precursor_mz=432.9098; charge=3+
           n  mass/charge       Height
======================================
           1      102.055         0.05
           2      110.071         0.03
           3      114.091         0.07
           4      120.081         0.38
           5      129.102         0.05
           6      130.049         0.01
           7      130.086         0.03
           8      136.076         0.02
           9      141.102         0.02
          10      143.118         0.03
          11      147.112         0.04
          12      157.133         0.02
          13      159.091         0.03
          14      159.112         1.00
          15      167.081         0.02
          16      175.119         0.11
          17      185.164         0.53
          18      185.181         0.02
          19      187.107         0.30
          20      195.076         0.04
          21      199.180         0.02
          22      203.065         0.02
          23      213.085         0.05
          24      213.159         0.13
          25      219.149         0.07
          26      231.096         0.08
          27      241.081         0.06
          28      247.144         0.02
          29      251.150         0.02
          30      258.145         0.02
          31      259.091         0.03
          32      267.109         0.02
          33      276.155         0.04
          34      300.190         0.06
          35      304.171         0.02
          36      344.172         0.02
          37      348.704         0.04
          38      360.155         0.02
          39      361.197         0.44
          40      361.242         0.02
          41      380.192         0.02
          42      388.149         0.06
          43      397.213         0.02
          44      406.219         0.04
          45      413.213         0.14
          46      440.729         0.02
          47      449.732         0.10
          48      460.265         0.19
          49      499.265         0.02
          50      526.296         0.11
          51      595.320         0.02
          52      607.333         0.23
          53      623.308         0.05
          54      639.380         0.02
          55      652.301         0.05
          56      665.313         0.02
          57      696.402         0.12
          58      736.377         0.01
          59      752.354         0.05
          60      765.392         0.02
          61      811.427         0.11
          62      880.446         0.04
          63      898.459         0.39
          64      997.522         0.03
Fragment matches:
102.055	immonium E
110.071	immonium H
129.102	y1-H2O
130.086	y1-NH3
147.112	y1
159.112	a2
185.164	internal VL-CO
187.107	b2
203.065	internal SN[+0.9840]
213.159	internal VL
251.150	internal LH
258.145	y2-H2O
267.109	internal HE
276.155	y2
300.190	b3
348.704	y6²⁺
380.192	internal LHE
397.213	y7-H2O²⁺
406.219	y7²⁺
413.213	y3
440.729	y8-H2O²⁺
449.732	y8²⁺
499.265	y9²⁺
526.296	y4
639.380	y5
696.402	y6
811.427	y7
880.446	y8-H2O
898.459	y8
997.522	y9
Candidates:
1) SVLVSN[+0.9840]GILHEK, 99%
Mods: deamidation on N6
Chemical formula: C57H97N15O19
Error: -0.7 ppm
Explained intensity: 60%
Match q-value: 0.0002
Observed mass: 1295.708 Da
Order taken from the database: S1-V2

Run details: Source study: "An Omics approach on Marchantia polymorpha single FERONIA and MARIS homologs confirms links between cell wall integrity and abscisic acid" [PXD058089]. The sample was prepared from Marchantia polymorpha. Experimental condition: run type: fraction series; material: thallus with rhizoids; pooled conditions: Tak-1, Tak-2, Mpfer-1, Mpmri-1; extract: strong cation exchange fractionation; fraction: SCX fraction 7. The enzyme used for digestion was trypsin. Note that the data were acquired on Q Exactive Plus with HCD fragmentation.